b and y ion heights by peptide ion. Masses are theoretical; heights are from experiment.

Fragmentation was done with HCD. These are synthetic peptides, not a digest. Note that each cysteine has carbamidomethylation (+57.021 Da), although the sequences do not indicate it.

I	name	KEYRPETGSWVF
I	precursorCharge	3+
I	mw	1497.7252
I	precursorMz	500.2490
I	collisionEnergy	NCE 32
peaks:
| 166.086 | 100 | (y1);
| 265.155 | 5 | (y2);
| 452.730 | 1 | (b7++);
| 481.241 | 6 | (b8++);
| 524.757 | 31 | (b9++);
| 577.309 | 5 | (b4);
| 595.287 | 17 | (y5);
| 617.796 | 40 | (b10++);
| 667.330 | 6 | (b11++);
| 803.405 | 4 | (b6);
| 904.452 | 2 | (b7);
| 961.474 | 5 | (b8);
| 1048.506 | 30 | (b9);
| 1234.585 | 15 | (b10)
$$$$

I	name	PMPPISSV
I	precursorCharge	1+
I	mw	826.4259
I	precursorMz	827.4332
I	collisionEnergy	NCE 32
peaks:
| 229.101 | 6 | (b2);
| 502.287 | 8 | (y5);
| 536.290 | 1 | (b5);
| 599.340 | 100 | (y6);
| 623.322 | 1 | (b6)
$$$$

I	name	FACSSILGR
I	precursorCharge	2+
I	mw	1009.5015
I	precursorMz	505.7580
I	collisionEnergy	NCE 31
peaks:
| 175.119 | 6 | (y1);
| 219.113 | 22 | (b2);
| 232.140 | 12 | (y2);
| 345.224 | 16 | (y3);
| 379.143 | 7 | (b3);
| 396.705 | 16 | (y7++);
| 458.309 | 12 | (y4);
| 545.341 | 31 | (y5);
| 632.373 | 63 | (y6);
| 792.403 | 100 | (y7);
| 863.440 | 30 | (y8)
$$$$

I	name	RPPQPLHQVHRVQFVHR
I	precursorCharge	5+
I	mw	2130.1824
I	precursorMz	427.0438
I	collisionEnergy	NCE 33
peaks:
| 175.119 | 37 | (y1);
| 176.111 | 3 | (b3++);
| 240.140 | 5 | (b4++);
| 254.161 | 100 | (b2);
| 312.178 | 12 | (y2);
| 351.214 | 12 | (b3);
| 411.246 | 5 | (y3);
| 413.738 | 2 | (b7++);
| 471.275 | 10 | (y7++);
| 477.767 | 1 | (b8++);
| 479.272 | 19 | (b4);
| 481.601 | 44 | (y11+++);
| 482.613 | 5 | (b12+++);
| 519.295 | 7 | (y12+++);
| 525.299 | 3 | (b13+++);
| 539.805 | 24 | (y8++);
| 551.646 | 13 | (y13+++);
| 558.315 | 8 | (y4);
| 576.325 | 2 | (b5);
| 589.339 | 47 | (y9++);
| 594.333 | 1 | (y14+++);
| 653.368 | 76 | (y10++);
| 686.373 | 6 | (y5);
| 689.409 | 2 | (b6);
| 721.897 | 47 | (y11++);
| 723.415 | 6 | (b12++);
| 778.439 | 16 | (y12++);
| 785.442 | 8 | (y6);
| 787.445 | 2 | (b13++);
| 826.966 | 2 | (y13++)
$$$$

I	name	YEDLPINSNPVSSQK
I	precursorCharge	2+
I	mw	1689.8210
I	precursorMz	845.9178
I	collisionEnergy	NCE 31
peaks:
| 147.113 | 2 | (y1);
| 275.171 | 2 | (y2);
| 293.113 | 23 | (b2);
| 362.203 | 5 | (y3);
| 408.140 | 100 | (b3);
| 449.235 | 11 | (y4);
| 521.224 | 7 | (b4);
| 548.304 | 1 | (y5);
| 585.809 | 25 | (y11++);
| 618.277 | 4 | (b5);
| 642.351 | 5 | (y12++);
| 645.357 | 24 | (y6);
| 731.361 | 1 | (b6);
| 759.400 | 6 | (y7);
| 846.432 | 26 | (y8);
| 960.474 | 19 | (y9);
| 1073.559 | 7 | (y10);
| 1170.611 | 85 | (y11);
| 1283.695 | 2 | (y12);
| 1398.722 | 4 | (y13)
$$$$